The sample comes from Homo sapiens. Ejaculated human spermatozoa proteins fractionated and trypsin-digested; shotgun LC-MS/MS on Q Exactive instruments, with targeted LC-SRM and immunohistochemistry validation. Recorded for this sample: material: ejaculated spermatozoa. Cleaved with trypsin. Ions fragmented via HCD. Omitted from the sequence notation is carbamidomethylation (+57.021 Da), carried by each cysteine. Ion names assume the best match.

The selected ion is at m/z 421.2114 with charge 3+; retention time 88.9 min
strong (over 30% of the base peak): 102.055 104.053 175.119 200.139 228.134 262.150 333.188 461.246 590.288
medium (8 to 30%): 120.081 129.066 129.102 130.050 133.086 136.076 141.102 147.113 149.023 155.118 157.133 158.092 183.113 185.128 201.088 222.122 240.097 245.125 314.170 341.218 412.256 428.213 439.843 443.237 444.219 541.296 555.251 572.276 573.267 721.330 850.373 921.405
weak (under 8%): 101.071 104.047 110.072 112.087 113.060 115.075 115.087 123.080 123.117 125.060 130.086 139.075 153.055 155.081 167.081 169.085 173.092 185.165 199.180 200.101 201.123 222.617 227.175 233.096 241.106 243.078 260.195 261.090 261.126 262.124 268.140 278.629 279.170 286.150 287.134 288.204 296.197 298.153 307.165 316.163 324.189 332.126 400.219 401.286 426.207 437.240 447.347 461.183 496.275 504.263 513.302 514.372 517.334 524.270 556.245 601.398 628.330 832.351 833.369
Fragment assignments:
  175.119 y1 +R
  262.150 y2 +S
  333.188 y3 +A
  461.246 y4 +Q
  590.288 y5 +E
  721.330 y6 +M
  850.373 y7 +E
  921.405 y8 +A
  228.134 b2 +NI
  341.218 b3 +I
  412.256 b4 +A
  541.296 b5 +E
  158.092 y1-NH3
  245.125 y2-NH3
  316.163 y3-NH3
  443.237 y4-H2O
  444.219 y4-NH3
  222.122 y4-H2O(2+)
  572.276 y5-H2O
  573.267 y5-NH3
  287.134 y5-NH3(2+)
  324.189 b3-NH3
  524.270 b5-NH3
  200.139 a2
  513.302 a5
  157.133 int IA-CO
  173.092 int AE-CO
  185.128 int IA
  199.180 int II-CO
  200.101 int QA
  201.088 int AE
  227.175 int II
  233.096 int EM-CO
  243.078 int EM-H2O
  261.090 int EM
  314.170 int IAE
  332.126 int AEM
  101.071 Imm-Q
  102.055 Imm-E
  104.053 Imm-M
  112.087 Imm-R-NH3
Peptide: NIIAEMEQASR (99%)
Mods: none
Theoretical neutral mass: 1260.6132 Da
Explained intensity: 72%
Cleavages seen: 9 of 10
Protein's organism: Homo sapiens
Measured neutral mass: 1260.612 Da